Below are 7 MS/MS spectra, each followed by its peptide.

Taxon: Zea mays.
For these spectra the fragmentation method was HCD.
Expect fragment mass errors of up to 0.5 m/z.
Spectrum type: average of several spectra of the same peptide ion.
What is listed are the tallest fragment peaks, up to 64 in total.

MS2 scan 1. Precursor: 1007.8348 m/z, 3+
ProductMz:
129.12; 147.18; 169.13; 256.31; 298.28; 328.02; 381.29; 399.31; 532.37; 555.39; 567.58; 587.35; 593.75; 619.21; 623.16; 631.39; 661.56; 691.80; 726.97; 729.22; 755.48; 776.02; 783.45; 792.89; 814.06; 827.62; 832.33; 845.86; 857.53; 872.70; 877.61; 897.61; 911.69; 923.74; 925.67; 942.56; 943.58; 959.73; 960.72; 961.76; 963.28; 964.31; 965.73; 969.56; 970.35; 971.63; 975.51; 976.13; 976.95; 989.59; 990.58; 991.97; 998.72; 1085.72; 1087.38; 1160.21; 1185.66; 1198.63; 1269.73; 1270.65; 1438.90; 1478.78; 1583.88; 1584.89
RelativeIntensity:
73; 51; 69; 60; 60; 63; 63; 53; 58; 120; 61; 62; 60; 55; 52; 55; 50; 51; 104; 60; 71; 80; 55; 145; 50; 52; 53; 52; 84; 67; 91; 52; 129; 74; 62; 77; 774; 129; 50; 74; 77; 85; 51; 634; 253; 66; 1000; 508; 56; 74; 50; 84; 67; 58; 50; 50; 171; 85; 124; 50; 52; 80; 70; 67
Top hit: KEEAEPAAATEAAPAPAETPSEAAVVEEKK
Confidence: 90%
Backbone bonds with an ion: 6 of 29
Ions assigned:
147.18 → y1
555.39 → b11-H2O^2
587.35 → b5
726.97 → y22-H2O^3
755.48 → b7
792.89 → y15^2
897.61 → b9
1198.63 → b12
1269.73 → b13 or y12-H2O

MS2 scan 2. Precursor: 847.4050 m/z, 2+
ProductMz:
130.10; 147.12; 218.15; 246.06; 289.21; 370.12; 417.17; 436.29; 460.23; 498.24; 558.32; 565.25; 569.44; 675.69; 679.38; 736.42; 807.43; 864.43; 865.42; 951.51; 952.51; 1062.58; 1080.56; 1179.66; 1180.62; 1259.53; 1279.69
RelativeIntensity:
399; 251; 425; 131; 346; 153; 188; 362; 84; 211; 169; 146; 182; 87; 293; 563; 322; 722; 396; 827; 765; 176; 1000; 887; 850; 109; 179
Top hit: GKDDVVQ[Deamidated]SGAGGGEFAAK
Confidence: 99%
Backbone bonds with an ion: 12 of 17
Protein's organism: Zea mays
Ions assigned:
130.10 → y1-NH3
147.12 → y1
218.15 → y2
289.21 → y3
436.29 → y4
498.24 → b5-NH3
565.25 → y5
679.38 → y7
736.42 → y8
807.43 → y9
864.43 → y10
865.42 → y10 iso1
951.51 → y11
1062.58 → y12-H2O
1080.56 → y12
1179.66 → y13

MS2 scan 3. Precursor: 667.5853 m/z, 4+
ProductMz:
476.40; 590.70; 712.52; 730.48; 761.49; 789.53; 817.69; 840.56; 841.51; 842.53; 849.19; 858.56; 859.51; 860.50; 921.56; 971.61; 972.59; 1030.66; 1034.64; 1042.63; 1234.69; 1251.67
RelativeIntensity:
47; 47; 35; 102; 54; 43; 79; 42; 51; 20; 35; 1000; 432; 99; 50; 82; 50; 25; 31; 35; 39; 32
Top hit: GM[Oxidation]LQPHQIIAEYNNAIPEAEREK
Confidence: 90%
Backbone bonds with an ion: 7 of 22
Protein's organism: Zea mays
Ions assigned:
761.49 → y6
817.69 → y14^2
841.51 → y7-NH3
842.53 → y7-NH3 iso1
849.19 → b15^2
858.56 → y7
859.51 → y7 iso1
921.56 → b8
971.61 → y8
972.59 → y8 iso1
1034.64 → b9
1042.63 → y9
1234.69 → b11

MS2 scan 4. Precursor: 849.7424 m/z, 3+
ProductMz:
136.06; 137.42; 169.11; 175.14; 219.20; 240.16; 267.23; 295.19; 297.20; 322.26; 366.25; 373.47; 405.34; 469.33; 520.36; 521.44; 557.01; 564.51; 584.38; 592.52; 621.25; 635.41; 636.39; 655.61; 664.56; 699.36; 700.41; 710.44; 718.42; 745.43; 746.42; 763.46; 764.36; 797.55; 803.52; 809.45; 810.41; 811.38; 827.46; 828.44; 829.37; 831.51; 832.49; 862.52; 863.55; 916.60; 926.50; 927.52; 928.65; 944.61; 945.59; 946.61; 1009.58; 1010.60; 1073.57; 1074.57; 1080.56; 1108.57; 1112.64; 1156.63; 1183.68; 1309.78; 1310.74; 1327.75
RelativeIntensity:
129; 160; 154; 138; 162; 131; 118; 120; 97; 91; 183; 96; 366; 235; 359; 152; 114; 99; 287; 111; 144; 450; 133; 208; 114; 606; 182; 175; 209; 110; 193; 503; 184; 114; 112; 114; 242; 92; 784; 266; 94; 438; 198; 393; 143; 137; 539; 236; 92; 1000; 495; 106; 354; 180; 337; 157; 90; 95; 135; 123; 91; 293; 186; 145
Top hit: FSQAFHLLPAAGSFFVQN[Deamidated]DM[Oxidation]FR
Confidence: 98%
Backbone bonds with an ion: 14 of 21
Ions assigned:
175.14 → y1
322.26 → y2
469.33 → y3
557.01 → b10^2
584.38 → y4
592.52 → b11^2
621.25 → b12^2
655.61 → b13-H2O^2
664.56 → b13^2
699.36 → y5
718.42 → b6 or y12^2
803.52 → a7
809.45 → y6-H2O
810.41 → y6-NH3
811.38 → y6-NH3 iso1
827.46 → y6
828.44 → y6 iso1
831.51 → b7
832.49 → b7 iso1
926.50 → y7
944.61 → b8
945.59 → b8 iso1
1073.57 → y8
1074.57 → y8 iso1
1112.64 → b10
1183.68 → b11
1309.78 → b13-H2O
1310.74 → b13-H2O iso1
1327.75 → b13

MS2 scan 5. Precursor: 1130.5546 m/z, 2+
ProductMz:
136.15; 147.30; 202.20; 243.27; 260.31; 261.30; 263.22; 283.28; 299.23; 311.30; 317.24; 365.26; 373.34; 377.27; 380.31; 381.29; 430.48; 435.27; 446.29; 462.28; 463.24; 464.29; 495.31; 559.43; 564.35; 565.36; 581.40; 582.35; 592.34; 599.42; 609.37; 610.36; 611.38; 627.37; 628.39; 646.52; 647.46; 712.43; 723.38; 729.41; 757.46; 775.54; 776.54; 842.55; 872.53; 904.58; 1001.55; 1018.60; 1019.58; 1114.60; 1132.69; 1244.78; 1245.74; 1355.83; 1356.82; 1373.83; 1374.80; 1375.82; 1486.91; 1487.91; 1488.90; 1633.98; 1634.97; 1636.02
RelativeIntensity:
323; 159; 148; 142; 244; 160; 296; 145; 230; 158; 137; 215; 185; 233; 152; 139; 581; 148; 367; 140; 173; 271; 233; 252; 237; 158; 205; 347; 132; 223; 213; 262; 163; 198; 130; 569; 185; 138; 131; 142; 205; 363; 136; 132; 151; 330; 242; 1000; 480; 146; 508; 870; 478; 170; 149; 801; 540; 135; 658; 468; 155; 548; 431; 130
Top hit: FDNSYFLELLNEESEGLLK
Confidence: 99%
Backbone bonds with an ion: 16 of 18
Ions assigned:
136.15 → imm. Y
147.30 → y1
243.27 → y2-NH3
260.31 → y2
263.22 → b2
373.34 → y3
377.27 → b3
430.48 → y4
446.29 → b4-H2O
464.29 → b4
559.43 → y5
599.42 → a5
609.37 → b5-H2O
610.36 → b5-NH3
627.37 → b5
646.52 → y6
647.46 → y6 iso1
757.46 → b6-NH3 or y7-H2O
775.54 → y7
776.54 → y7 iso1
904.58 → y8
1001.55 → y9-NH3
1018.60 → y9
1019.58 → y9 iso1
1114.60 → y10-NH3
1244.78 → y11
1245.74 → y11 iso1
1355.83 → y12-H2O
1373.83 → y12
1374.80 → y12 iso1
1486.91 → y13
1487.91 → y13 iso1
1633.98 → y14
1634.97 → y14 iso1

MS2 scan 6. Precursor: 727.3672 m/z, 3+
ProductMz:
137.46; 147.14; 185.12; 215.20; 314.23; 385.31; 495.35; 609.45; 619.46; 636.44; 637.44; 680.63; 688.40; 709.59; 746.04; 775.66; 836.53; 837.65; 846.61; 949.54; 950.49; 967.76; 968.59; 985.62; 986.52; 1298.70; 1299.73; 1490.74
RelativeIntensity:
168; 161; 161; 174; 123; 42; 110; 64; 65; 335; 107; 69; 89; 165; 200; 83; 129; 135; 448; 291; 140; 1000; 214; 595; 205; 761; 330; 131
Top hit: FVIEAANHPTDPEADEILAK
Confidence: 90%
Backbone bonds with an ion: 7 of 19
Ions assigned:
147.14 → y1
314.23 → y3-NH3
688.40 → y6
709.59 → y13-H2O^2
775.66 → y14^2
837.65 → y16-H2O^2
846.61 → y16^2
967.76 → y18^2
985.62 → y9
986.52 → y9 iso1
1298.70 → y12
1299.73 → y12 iso1

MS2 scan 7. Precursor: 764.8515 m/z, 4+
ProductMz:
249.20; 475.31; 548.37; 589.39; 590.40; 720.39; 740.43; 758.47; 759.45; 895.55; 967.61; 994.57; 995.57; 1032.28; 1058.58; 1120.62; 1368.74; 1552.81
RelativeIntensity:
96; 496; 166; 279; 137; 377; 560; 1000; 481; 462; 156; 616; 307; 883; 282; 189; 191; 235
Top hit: GRGDVWSHVPFEHPSTFDTLAMDPDDK
Confidence: 90%
Backbone bonds with an ion: 7 of 26
Ions assigned:
589.39 → y5
590.40 → y5 iso1
720.39 → y6
740.43 → b7-H2O
758.47 → b7
759.45 → b7 iso1
895.55 → b8 or b16^2
994.57 → b9
995.57 → b9 iso1
1032.28 → y18^2
1120.62 → y10
1368.74 → y12
1552.81 → y14